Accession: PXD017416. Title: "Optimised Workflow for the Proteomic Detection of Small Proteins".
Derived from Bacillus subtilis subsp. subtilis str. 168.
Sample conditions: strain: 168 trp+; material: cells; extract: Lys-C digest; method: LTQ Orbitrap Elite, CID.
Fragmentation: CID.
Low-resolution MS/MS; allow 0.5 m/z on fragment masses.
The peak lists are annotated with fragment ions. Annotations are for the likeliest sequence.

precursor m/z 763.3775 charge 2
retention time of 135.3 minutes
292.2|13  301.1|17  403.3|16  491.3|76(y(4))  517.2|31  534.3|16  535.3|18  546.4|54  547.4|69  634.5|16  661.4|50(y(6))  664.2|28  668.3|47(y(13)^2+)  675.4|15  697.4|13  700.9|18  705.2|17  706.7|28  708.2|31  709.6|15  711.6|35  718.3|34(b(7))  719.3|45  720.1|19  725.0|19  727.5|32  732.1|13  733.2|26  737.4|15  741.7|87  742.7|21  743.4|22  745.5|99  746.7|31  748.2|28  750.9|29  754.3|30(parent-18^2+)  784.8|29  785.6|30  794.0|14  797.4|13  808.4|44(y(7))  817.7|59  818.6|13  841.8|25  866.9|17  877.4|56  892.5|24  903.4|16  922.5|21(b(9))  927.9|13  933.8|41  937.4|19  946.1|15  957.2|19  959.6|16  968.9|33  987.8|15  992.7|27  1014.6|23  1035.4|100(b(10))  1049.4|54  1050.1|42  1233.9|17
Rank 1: [+43.0058]-FGVGENAFGINVMK, toss-up
Measured neutral mass: 1524.740 Da